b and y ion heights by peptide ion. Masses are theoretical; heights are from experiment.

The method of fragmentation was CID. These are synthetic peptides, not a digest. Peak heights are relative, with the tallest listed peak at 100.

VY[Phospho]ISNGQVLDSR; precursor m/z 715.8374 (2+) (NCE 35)
262.151 46 y(2)
343.105 82 b(2)
359.198 3 y(6)^2
377.178 43 y(3)
456.189 66 b(3)
490.262 61 y(4)
543.221 20 b(4)
544.788 2 y(10)^2
589.330 43 y(5)
657.264 24 b(5)
666.303 8 y(11)^2
774.410 56 y(7)
842.344 20 b(7)
888.453 39 y(8)
941.413 35 b(8)
975.485 100 y(9)
1054.497 28 b(9)
1088.569 86 y(10)
1169.524 27 b(10)
1256.556 3 b(11)
1331.599 1 y(11)

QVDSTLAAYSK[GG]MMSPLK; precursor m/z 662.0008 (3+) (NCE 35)
222.644 1 y(4)^2
228.134 6 b(2)
260.197 5 y(2)
288.165 4 y(5)^2
343.161 3 b(3)
353.685 2 y(6)^2
357.250 32 y(3)
430.193 4 b(4)
444.282 49 y(4)
474.754 21 y(7)^2
518.270 29 y(8)^2
531.241 7 b(5)
575.322 25 y(5)
599.802 42 y(9)^2
635.320 31 y(10)^2
639.820 25 b(11)^2
644.325 88 b(6)
670.839 10 y(11)^2
705.340 4 b(12)^2
706.363 35 y(6)
715.362 10 b(7)
727.381 34 y(12)^2
770.860 14 b(13)^2
777.905 48 y(13)^2
786.399 14 b(8)
814.376 8 b(14)^2
821.421 38 y(14)^2
862.903 13 b(15)^2
878.934 100 y(15)^2
919.445 10 b(16)^2
928.468 11 y(16)^2
948.501 12 y(7)
949.463 7 b(9)
1035.533 9 y(8)
1036.495 7 b(10)
1198.596 7 y(9)
1269.633 2 y(10)

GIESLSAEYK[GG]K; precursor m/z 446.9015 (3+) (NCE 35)
171.113 13 b(2)
300.155 3 b(3)
376.701 3 y(5)^2
387.187 1 b(4)
389.251 3 y(2)
420.217 8 y(6)^2
476.759 5 y(7)^2
500.271 2 b(5)
520.275 18 y(8)^2
552.314 9 y(3)
584.796 100 y(9)^2
587.304 2 b(6)
596.796 1 b(10)^2
681.357 2 y(4)
752.394 1 y(5)

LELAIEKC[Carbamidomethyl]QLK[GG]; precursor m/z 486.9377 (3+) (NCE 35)
243.134 31 b(2)
261.156 15 y(1)
356.218 7 b(3)
374.240 5 y(2)
395.716 4 y(5)^2
399.242 2 b(7)^2
427.255 7 b(4)
460.237 7 y(6)^2
516.779 25 y(7)^2
540.339 4 b(5)
543.287 6 b(9)^2
552.298 27 y(8)^2
599.829 12 b(10)^2
608.840 100 y(9)^2
662.329 2 y(4)
669.382 2 b(6)
673.361 27 y(10)^2
790.424 2 y(5)
919.467 2 y(6)
957.507 2 b(8)
1085.566 1 b(9)

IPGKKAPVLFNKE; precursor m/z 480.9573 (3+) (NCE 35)
148.060 9 y(1)
211.144 5 b(2)
325.679 5 y(5)^2
390.198 9 y(3)
396.261 59 b(4)
423.740 18 y(7)^2
452.803 23 b(9)^2
459.258 9 y(8)^2
524.355 5 b(5)
526.337 14 b(10)^2
537.267 36 y(4)
583.358 9 b(11)^2
587.353 9 y(10)^2
595.393 5 b(6)
615.864 82 y(11)^2
647.406 77 b(12)^2
650.351 32 y(5)
664.390 100 y(12)^2
791.514 5 b(8)

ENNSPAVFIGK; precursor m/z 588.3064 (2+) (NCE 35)
204.134 15 y(2)
244.093 4 b(2)
317.218 13 y(3)
358.136 2 b(3)
366.226 2 y(7)^2
409.742 8 y(8)^2
445.168 7 b(4)
464.287 100 y(4)
466.764 3 y(9)^2
523.785 3 y(10)^2
563.355 10 y(5)
634.392 3 y(6)
712.326 7 b(7)
731.445 98 y(7)
818.477 14 y(8)
859.394 2 b(8)
932.520 10 y(9)
972.479 6 b(9)

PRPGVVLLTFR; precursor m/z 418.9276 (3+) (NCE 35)
175.119 6 y(1)
254.161 12 b(2)
268.663 12 y(4)^2
303.690 57 b(6)^2
322.187 15 y(2)
325.205 25 y(5)^2
360.232 100 b(7)^2
374.739 8 y(6)^2
423.235 11 y(3)
424.274 8 y(7)^2
467.298 20 b(9)^2
501.311 13 y(9)^2
507.304 26 b(5)
536.319 65 y(4)
579.361 8 y(10)^2
606.372 44 b(6)
649.403 21 y(5)
719.456 21 b(7)